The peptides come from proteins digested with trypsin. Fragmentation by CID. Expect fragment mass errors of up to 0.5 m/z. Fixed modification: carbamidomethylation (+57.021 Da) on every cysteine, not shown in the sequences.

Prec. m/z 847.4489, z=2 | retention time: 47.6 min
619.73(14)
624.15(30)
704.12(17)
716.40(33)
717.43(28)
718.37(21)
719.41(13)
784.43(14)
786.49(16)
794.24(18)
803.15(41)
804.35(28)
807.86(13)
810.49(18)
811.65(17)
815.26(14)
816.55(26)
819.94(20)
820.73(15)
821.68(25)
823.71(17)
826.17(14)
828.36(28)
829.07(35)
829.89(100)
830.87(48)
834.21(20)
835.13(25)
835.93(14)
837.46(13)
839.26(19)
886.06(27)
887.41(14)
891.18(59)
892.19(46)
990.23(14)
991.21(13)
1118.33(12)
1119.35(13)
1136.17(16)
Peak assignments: y5 (624.15), y7 +PI (834.21), y8 +G (891.18), y9 +V (990.23), y10 +Q (1118.33), y13²⁺ +QGQ (716.40), b6 (704.12), b7 +V (803.15)
Match: VYQGQQVGPITFQTK
Est. probability: 90%
Calculated monoisotopic mass: 1692.8835 Da
Precursor mass error: -0.2 ppm
Explained intensity: 23%
Cleavages seen: 6 of 14
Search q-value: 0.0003
Neutral mass: 1692.883 Da
Order taken from the database: V1-Y2, Q3-Q5, P9-I10, T11-K15